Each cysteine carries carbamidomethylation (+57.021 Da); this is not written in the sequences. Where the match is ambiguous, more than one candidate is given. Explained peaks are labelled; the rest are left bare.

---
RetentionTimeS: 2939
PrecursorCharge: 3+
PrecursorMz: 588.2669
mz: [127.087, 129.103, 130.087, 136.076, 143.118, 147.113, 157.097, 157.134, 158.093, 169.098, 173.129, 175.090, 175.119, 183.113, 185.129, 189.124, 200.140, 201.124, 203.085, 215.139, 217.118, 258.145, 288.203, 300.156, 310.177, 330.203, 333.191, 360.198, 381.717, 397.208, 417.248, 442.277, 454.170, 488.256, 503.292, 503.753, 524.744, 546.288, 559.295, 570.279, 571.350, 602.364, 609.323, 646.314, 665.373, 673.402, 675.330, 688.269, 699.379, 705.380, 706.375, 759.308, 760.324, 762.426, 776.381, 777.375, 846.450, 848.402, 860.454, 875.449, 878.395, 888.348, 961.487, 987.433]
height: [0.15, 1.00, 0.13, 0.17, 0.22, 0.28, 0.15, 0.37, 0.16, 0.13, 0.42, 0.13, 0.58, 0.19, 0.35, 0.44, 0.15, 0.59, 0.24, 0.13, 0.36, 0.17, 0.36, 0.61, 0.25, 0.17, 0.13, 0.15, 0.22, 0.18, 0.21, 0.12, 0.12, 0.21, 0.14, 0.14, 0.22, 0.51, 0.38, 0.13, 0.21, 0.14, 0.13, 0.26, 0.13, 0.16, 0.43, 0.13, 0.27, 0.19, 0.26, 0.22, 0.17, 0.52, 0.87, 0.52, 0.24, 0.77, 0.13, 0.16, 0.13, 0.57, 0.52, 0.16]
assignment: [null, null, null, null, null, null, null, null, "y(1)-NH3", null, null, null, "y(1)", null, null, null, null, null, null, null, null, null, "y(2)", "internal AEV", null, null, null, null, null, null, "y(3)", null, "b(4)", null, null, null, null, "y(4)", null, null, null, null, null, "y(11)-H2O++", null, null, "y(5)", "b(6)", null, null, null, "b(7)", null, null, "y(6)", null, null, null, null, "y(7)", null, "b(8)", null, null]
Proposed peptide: SDNHSFAEVTEEEIR (near certain)
Modified residues: none
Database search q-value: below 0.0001
Protein: Asp/Glu racemase (Pden_4618, A1BAY7)
Location: 160-174
Precursor neutral mass: 1761.779 Da

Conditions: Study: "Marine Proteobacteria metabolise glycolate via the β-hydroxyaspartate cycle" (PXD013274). Source organism: Paracoccus denitrificans PD1222. The sample: strain: PD1222; material: cells; time: mid-exponential phase; extract: SDS lysate, tryptic peptides (SP3). The proteins underwent trypsin digestion. Mass spectrometer used: Q Exactive.